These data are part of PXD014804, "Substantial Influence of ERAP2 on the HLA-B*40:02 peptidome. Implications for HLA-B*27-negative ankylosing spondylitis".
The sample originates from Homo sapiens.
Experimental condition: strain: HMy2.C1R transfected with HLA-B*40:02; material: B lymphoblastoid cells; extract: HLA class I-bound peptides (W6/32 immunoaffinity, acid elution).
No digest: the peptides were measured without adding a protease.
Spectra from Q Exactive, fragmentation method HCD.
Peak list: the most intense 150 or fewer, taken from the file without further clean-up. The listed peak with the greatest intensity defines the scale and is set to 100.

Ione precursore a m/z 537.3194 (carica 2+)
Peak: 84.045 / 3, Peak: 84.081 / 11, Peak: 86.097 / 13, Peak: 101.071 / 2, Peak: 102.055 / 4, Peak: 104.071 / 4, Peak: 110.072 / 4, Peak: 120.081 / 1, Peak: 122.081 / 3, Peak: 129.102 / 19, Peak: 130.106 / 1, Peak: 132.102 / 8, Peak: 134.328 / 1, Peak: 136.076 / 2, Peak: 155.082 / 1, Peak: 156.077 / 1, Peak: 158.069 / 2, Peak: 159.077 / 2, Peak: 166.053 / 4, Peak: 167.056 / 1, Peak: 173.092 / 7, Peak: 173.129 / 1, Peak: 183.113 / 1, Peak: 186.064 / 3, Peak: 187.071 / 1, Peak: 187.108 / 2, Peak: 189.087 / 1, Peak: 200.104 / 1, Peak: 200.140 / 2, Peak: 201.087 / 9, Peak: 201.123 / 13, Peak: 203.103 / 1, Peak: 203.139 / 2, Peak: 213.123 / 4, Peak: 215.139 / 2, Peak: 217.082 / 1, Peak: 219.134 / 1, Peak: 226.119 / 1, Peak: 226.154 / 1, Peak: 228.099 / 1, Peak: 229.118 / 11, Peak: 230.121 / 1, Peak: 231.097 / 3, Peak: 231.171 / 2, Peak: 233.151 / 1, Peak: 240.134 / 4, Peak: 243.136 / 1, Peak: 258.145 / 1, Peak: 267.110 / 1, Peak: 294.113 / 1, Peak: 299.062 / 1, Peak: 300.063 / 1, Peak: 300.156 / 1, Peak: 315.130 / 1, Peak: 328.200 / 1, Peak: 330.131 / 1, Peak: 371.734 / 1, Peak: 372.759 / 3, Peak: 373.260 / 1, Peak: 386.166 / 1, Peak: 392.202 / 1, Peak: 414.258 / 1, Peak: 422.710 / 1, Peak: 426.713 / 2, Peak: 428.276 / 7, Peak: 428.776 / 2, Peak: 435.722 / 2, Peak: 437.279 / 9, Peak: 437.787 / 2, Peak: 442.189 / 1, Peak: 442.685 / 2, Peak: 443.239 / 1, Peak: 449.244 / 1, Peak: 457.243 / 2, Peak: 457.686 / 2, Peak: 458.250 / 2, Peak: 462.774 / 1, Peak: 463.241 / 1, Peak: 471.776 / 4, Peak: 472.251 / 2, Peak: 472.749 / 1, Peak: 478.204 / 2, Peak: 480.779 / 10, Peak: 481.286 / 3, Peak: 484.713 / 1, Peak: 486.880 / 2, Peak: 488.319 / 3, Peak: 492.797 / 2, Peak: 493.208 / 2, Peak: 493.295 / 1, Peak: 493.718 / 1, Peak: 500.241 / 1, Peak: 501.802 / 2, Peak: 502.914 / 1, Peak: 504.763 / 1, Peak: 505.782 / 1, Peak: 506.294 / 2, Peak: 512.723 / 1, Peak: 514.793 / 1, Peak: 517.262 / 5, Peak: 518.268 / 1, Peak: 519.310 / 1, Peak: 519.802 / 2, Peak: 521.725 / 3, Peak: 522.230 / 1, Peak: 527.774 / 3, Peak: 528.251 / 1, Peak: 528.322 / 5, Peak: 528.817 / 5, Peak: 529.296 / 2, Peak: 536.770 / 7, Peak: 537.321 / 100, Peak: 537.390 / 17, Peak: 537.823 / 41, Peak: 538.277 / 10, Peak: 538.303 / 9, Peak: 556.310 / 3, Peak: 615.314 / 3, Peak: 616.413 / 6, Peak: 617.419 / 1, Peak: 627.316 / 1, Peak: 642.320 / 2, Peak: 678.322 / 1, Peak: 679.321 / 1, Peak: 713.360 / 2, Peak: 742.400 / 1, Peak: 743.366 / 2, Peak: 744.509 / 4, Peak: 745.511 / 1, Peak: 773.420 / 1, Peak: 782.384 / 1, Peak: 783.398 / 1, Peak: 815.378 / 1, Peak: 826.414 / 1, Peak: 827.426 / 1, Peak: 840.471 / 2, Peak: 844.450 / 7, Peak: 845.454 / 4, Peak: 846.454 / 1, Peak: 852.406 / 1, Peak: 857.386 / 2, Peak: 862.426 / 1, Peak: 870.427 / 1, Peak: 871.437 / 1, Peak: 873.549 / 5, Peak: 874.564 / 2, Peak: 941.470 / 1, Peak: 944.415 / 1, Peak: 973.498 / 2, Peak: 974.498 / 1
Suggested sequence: AEEKKRLSL
Probability correct: 99%
Modifications: none
Elemental formula: C46H84N14O15
Monoisotopic mass: 1072.6241 Da
Precursor error: +0.2 ppm
Cleavages seen: 7 of 8
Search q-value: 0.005
Observed mass: 1072.624 Da
Identified fragments:
imm E-H2O	84.045
imm K-NH3	84.081
imm L/I	86.097
imm E	102.055
y1	132.102
a2	173.092
b2	201.087
y2-H2O	201.123
y2	219.134
b3	330.131
y6++	372.759
y6++ M+1	373.260
y7-H2O++	428.276
y7-H2O++ M+1	428.776
y7++	437.279
b8++	471.776
y4	488.319
y8-H2O++	492.797
y8-H2O++ M+1	493.295
y8++	501.802
p++	537.321
p++ M+1	537.823
y5	616.413
y5 M+1	617.419
y6	744.509
y6 M+1	745.511
y7	873.549